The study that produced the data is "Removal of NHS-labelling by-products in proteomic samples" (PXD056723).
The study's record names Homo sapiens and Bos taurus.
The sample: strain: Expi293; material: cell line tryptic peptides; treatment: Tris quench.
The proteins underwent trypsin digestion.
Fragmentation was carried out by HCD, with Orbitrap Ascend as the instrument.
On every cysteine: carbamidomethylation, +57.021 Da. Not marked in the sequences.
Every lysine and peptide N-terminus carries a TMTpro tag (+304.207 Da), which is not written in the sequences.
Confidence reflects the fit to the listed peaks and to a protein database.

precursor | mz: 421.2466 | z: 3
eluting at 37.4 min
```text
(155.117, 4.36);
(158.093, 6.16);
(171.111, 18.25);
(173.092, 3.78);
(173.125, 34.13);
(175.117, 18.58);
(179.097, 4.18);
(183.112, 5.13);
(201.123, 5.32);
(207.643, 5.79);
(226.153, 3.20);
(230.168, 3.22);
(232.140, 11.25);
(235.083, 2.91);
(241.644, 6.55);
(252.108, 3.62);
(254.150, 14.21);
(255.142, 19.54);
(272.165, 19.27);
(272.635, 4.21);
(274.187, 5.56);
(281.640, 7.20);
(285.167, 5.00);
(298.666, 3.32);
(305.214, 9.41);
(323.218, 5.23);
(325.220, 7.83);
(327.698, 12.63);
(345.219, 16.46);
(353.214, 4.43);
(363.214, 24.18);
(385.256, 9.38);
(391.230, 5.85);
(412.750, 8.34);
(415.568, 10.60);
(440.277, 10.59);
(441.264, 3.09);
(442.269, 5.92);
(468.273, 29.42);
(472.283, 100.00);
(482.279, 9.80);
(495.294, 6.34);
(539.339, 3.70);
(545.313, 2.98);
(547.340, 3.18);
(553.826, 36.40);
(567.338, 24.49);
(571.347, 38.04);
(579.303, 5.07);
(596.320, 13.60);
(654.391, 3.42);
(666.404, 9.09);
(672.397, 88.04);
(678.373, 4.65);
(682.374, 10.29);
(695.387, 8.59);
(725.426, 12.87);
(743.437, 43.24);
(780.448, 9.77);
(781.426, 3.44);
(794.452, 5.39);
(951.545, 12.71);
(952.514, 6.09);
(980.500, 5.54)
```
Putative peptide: YVVNHLGR (99%)
Mods: only the fixed ones; Theoretical neutral mass: 1260.7263 Da; Mass error: -6.6 ppm; Bonds covered: 7 of 7; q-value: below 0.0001; Measured neutral mass: 1260.718 Da; Residues whose order the peaks leave open: none
Assigned peaks:
m/z 175.12: y1+
m/z 232.14: y2+
m/z 345.22: y3+
m/z 482.28: y4+
m/z 241.64: y4++
m/z 596.32: y5+
m/z 298.67: y5++
m/z 695.39: y6+
m/z 794.45: y7+
m/z 468.27: b1+
m/z 567.34: b2+
m/z 666.40: b3+
m/z 780.45: b4+
m/z 158.09: y1-NH3+
m/z 579.30: y5-NH3+
m/z 678.37: y6-NH3+
m/z 440.28: a1+
m/z 539.34: a2+
m/z 415.57: precursor-NH3+++